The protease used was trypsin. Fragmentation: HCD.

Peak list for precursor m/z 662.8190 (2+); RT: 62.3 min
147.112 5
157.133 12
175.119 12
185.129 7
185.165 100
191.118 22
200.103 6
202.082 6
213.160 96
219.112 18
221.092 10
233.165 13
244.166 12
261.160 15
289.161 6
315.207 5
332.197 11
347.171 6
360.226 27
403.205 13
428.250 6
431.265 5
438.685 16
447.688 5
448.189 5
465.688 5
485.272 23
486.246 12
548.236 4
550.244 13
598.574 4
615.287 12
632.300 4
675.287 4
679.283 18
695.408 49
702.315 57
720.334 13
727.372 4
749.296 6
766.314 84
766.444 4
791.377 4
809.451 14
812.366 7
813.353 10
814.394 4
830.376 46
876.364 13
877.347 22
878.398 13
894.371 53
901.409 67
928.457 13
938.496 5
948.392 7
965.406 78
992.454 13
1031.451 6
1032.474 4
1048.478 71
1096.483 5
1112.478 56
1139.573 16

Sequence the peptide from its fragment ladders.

The 2+ precursor ion, m/z 662.8190, has neutral mass 1323.623 Da.

Beginning at water plus a proton (19.018), read the y ions from the C-terminus:
y1 175.119: +156.101 = R
y2 289.161: +114.042 = N
y3 403.205: +114.044 = N
y4 550.244: +147.039 = M(+15.99)
y5 679.283: +129.039 = E
y6 766.314: +87.031 = S
y7 894.371: +128.057 = Q
y8 965.406: +71.035 = A
y9 1112.478: +147.072 = F
The last y ion falls 212.15 short of MH+, which corresponds to a gap that may be L/I + V (this step gives no order)

The b series goes from the N-terminus, and its starting value is a proton (1.007):
b2 213.160: +212.153 = a gap that may be L/I + V (this step gives no order)
b3 360.226: +147.066 = F
b4 431.265: +71.039 = A

The steps fix [212.153 Da]FAQSEM[+15.9949]NNR, where a mass stands for residues that they leave open.

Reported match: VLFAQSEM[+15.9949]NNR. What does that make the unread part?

212.153 Da is VL, whose residues add up to 212.152.
Peptide mass: 1323.624 Da (calculated).

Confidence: high
Peak assignments:
y1+	175.119
y2+	289.161
y3+	403.205
y4+	550.244
y5+	679.283
y6+	766.314
y7+	894.371
y7++	447.688
y8+	965.406
y9+	1112.478
b2+	213.160
b3+	360.226
b4+	431.265
y5-CH4SO+	615.287
y6-CH4SO+	702.315
y6-NH3+	749.296
y7-CH4SO+	830.376
y7-H2O+	876.364
y7-NH3+	877.347
y7-H2O++	438.685
y8-CH4SO+	901.409
y8-NH3+	948.392
y9-CH4SO+	1048.478
a2+	185.165
internal-FA-CO	191.118
internal-AQ	200.103
internal-FA	219.112
internal-LF-CO	233.165
internal-LF	261.160
internal-LFA	332.197
internal-FAQ	347.171
y7++ 13C	448.189